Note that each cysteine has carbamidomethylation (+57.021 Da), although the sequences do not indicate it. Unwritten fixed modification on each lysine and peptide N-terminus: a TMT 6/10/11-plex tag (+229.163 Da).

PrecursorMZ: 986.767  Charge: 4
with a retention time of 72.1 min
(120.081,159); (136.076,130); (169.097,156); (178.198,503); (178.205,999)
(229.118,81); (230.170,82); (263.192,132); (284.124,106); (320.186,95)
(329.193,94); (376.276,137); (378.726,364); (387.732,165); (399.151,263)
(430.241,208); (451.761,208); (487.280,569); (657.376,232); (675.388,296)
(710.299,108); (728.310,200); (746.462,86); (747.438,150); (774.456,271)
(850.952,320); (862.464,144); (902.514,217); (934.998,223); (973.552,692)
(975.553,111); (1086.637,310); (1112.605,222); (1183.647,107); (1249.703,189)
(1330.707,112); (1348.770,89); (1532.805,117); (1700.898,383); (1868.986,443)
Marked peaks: {"y_7": 747.438, "y_8 +D": 862.464, "y_9 +L": 975.553, "y_10 +H": 1112.605, "y_11 +A": 1183.647, "y_12 +F": 1330.707, "y_14 +TT": 1532.805, "y_16 +PA": 1700.898, "y_16++": 850.952, "y_18 +PA": 1868.986, "y_18++": 934.998, "b_5": 675.388, "b_6 +V": 774.456, "b_7 +Q": 902.514, "b_8 +A": 973.552, "b_9 +I": 1086.637, "b_10 +Y": 1249.703, "b_11 +V": 1348.770, "b_5-H2O": 657.376, "a_6": 746.462, "int. PA": 169.097, "int. DL": 229.118, "int. PAD": 284.124, "int. PADD": 399.151, "immonium F": 120.081, "immonium Y": 136.076, "tag ion": 230.170}
Top hit: GSITSVQAIYVPADDLTDPAPATTFAHLDATTVLSR 0.90
PTMs: only the fixed ones | Formula: C172[13C]4H280N43[15N]O58 | Matched intensity: 60% | Bonds covered: 16 of 35 | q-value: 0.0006 | Protein match: ATP synthase F(1) complex catalytic subunit beta, mitochondrial (Atp5f1b, P56480) | Observed mass: 3943.039 Da

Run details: The sample originates from Mus musculus. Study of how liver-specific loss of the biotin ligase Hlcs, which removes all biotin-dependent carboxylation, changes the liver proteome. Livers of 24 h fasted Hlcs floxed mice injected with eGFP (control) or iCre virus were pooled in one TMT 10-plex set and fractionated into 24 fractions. Protease used: trypsin. Fragmentation by HCD; spectra measured on Orbitrap Fusion Lumos.